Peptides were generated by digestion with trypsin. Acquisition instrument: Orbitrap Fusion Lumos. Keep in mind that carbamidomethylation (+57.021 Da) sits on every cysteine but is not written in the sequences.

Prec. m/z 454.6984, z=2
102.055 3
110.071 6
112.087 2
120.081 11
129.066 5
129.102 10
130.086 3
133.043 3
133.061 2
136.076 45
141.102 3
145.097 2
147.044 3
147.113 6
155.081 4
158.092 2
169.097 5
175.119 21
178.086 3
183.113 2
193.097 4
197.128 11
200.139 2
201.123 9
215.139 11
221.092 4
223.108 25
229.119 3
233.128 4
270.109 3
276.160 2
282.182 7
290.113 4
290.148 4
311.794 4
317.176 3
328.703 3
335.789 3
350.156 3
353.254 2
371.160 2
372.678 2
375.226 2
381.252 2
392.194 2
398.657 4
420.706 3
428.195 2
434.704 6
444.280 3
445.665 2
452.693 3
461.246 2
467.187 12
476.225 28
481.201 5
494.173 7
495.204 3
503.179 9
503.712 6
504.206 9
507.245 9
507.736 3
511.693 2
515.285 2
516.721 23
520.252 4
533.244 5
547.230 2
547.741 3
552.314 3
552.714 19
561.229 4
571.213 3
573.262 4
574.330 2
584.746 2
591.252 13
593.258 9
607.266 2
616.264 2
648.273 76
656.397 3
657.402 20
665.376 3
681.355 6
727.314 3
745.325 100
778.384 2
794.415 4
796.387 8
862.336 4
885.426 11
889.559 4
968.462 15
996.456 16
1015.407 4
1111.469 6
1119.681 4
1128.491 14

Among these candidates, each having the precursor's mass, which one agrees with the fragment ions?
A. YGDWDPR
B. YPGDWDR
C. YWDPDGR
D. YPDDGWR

(B)

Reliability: 0.99
Annotated peaks: 112.09 -> imm(R-NH3), 136.08 -> imm(Y), 158.09 -> y1-NH3+, 175.12 -> y1+, 233.13 -> a2+, 270.11 -> int(PGD), 290.15 -> y2+, 476.23 -> y3+, 571.21 -> int(PGDWD), 591.25 -> y4+, 648.27 -> y5+, 727.31 -> y6-H2O+, 745.33 -> y6+